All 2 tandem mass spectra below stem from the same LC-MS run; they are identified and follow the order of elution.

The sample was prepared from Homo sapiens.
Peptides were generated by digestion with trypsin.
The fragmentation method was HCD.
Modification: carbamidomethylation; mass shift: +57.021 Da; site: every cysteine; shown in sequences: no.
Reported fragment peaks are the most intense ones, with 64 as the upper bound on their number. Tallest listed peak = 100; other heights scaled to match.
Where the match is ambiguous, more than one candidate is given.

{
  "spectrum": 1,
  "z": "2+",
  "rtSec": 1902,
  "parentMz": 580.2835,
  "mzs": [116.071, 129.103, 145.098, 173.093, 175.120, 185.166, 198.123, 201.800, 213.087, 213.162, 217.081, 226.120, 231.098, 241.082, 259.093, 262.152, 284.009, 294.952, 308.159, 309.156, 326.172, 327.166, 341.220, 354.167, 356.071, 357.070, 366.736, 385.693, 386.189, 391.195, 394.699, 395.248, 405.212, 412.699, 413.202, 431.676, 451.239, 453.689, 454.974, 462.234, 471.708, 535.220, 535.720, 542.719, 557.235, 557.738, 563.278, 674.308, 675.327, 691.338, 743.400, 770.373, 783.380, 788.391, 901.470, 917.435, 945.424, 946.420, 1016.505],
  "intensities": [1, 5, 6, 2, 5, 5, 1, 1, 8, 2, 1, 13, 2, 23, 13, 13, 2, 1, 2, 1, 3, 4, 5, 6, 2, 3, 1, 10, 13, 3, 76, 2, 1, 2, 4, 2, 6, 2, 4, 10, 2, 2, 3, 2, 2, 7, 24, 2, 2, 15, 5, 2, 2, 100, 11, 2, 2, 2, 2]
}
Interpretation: [+42.0106]-TDLPQTAESR 99%
Identified fragments: 175.12 (y_1) | 262.15 (y_2) | 391.20 (y_3) | 462.23 (y_4) | 563.28 (y_5) | 691.34 (y_6) | 788.39 (y_7) | 394.70 (y_7++) | 901.47 (y_8) | 451.24 (y_8++) | 1016.51 (y_9) | 259.09 (b_2) | 674.31 (y_6-NH3) | 385.69 (y_7-H2O++) | 386.19 (y_7-NH3++) | 241.08 (b_2-H2O) | 354.17 (b_3-H2O) | 116.07 (a_1) | 231.10 (a_2) | 145.10 (internal-TA-CO) | 173.09 (internal-TA) | 198.12 (internal-PQ-CO) | 217.08 (internal-ES) | 226.12 (internal-PQ) | 309.16 (internal-PQT-H2O) | 326.17 (internal-DLP) | 327.17 (internal-PQT)

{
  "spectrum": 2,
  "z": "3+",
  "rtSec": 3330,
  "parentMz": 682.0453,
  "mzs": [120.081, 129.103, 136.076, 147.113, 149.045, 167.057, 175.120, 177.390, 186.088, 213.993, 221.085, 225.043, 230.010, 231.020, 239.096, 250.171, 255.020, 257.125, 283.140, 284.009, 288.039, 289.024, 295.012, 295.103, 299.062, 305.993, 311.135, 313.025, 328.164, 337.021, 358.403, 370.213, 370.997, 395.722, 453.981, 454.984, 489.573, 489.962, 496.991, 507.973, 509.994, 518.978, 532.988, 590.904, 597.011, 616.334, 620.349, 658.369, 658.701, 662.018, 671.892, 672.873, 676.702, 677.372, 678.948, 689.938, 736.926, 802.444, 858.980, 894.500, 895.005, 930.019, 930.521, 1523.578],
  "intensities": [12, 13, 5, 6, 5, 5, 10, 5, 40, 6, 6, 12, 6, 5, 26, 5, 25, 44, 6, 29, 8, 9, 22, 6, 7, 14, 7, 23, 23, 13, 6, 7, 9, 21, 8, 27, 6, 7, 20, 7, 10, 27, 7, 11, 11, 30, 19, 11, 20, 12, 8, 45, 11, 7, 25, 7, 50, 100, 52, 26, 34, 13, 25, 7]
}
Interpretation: ANAALMKLAQLETRIMNR 99%
Identified fragments: 175.12 (y_1) | 395.72 (y_6++) | 616.33 (y_10++) | 672.87 (y_11++) | 736.93 (y_12++) | 802.44 (y_13++) | 858.98 (y_14++) | 894.50 (y_15++) | 930.02 (y_16++) | 620.35 (y_16+++) | 658.37 (y_17+++) | 186.09 (b_2) | 257.13 (b_3) | 328.16 (b_4) | 311.14 (b_4-NH3) | 658.70 (y_17+++ M+1) | 895.01 (y_15++ M+1) | 930.52 (y_16++ M+1)